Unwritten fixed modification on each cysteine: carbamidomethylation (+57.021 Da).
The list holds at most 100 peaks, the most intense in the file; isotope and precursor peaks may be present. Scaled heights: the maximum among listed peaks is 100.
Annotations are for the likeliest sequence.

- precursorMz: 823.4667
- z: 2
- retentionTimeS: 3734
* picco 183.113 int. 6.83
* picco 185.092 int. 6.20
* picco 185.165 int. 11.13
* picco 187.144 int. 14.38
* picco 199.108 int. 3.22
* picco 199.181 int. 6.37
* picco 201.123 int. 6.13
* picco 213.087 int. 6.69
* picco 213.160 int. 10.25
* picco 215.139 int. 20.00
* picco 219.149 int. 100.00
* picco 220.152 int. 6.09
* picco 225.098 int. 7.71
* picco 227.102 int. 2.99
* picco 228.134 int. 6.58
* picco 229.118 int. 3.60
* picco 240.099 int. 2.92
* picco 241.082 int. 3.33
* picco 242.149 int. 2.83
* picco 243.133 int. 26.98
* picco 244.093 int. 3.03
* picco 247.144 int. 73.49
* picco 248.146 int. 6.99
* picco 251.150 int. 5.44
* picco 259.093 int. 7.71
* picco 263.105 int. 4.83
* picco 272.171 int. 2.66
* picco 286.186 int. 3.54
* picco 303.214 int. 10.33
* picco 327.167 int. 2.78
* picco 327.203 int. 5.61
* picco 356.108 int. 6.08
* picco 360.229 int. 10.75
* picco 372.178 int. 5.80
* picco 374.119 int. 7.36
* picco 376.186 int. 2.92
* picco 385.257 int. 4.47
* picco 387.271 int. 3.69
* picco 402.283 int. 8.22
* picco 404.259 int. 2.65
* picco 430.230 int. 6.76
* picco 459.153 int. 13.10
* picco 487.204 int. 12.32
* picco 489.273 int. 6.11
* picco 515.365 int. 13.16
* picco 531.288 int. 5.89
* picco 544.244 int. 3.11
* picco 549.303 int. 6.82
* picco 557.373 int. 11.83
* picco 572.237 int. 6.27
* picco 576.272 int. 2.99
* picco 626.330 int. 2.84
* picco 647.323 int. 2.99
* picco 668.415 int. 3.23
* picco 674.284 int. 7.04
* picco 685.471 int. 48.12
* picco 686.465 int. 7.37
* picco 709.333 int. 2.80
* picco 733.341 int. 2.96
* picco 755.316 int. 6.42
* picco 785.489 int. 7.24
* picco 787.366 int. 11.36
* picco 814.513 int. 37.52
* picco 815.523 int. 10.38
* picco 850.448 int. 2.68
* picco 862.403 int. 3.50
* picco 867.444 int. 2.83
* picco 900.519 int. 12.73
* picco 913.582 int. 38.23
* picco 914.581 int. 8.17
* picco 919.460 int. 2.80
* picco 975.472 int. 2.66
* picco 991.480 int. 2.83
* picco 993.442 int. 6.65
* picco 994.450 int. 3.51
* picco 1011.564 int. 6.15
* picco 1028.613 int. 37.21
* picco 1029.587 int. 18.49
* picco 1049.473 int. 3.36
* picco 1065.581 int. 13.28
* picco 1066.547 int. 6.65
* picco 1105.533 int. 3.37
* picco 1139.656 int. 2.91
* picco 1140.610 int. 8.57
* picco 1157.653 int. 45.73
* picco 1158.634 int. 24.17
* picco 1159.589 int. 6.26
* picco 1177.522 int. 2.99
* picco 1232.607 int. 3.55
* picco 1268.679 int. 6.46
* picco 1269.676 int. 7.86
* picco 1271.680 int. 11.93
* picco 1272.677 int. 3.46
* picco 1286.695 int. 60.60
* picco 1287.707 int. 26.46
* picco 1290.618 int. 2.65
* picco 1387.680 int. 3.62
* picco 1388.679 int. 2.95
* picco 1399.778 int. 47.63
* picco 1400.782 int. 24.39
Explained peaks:
185.165 → int VI-CO
201.123 → int VE-CO
213.160 → int VI
215.139 → int IE-CO
219.149 → a(2)
220.152 → a(2) isotope
229.118 → int VE
241.082 → int EE-H2O
243.133 → int IE
247.144 → b(2)
248.146 → b(2) isotope
259.093 → int EE
286.186 → y(2)-NH3
303.214 → y(2)
356.108 → int EED-H2O
360.229 → b(3)
372.178 → int IEE
374.119 → int EED
385.257 → y(3)-NH3
402.283 → y(3)
487.204 → int IEED
489.273 → b(4)
515.365 → y(4)
685.471 → y(6)
733.341 → b(6)
814.513 → y(7)
815.523 → y(7) isotope
913.582 → y(8)
914.581 → y(8) isotope
1028.613 → y(9)
1157.653 → y(10)
1268.679 → y(11)-H2O
1269.676 → y(11)-NH3
1286.695 → y(11)
1287.707 → y(11) isotope
1399.778 → y(12)
1400.782 → y(12) isotope
Top hit: FVIEEDVEGLIVRK
Conf.: 99%
Modified residues: none
Elemental formula: C75H124N18O23
Monoisotopic mass: 1644.9087 Da
Precursor mass error: +6.2 ppm
Share of listed intensity explained: 67%
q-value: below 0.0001

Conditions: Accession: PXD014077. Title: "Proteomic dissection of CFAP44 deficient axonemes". The sample comes from Leishmania mexicana MHOM/GT/2001/U1103. Sample details: strain: MHOM/GT/2001/U1103 Cas9 T7; material: flagellar skeletons (axonemes) of promastigotes; genotype: parental (Cas9 T7); extract: detergent- and salt-insoluble flagellar skeleton fraction. Peptides were produced with trypsin as the protease. The instrument was Q Exactive, and the fragmentation method was HCD.